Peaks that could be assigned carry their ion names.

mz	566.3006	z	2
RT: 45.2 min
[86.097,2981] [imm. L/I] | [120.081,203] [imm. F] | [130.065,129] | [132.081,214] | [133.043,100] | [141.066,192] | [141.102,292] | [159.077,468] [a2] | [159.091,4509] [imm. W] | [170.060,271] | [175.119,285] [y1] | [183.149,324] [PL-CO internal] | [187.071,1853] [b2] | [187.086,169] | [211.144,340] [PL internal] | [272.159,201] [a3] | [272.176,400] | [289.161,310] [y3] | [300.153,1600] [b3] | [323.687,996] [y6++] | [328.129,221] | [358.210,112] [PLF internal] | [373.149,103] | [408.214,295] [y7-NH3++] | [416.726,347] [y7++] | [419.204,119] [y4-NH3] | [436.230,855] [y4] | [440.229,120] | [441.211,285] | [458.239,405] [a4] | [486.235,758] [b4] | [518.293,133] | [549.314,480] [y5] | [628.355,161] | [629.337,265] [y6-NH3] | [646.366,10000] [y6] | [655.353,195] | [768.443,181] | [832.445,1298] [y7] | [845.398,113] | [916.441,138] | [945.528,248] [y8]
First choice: GELWPLFGGR
Confidence in the match: 0.99
Elemental formula: C54H78N14O13; Monoisotopic mass: 1130.5873 Da; Mass error: -0.6 ppm; Intensity explained: 90%; Cleavages seen: 7 of 9; From protein: ATP-binding cassette sub-family D member 3 (ABCD3, P28288); Protein positions: 487-496; Species: Homo sapiens; Order not shown by the fragments: G1-E2

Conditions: The sample derives from Homo sapiens. Recorded for this sample: run type: fraction series; strain: Hep3B; material: cells; health: hepatocellular carcinoma; method: Q Exactive, data-dependent LC-MS/MS; fraction: fraction 17. MS2 fragmentation method: HCD.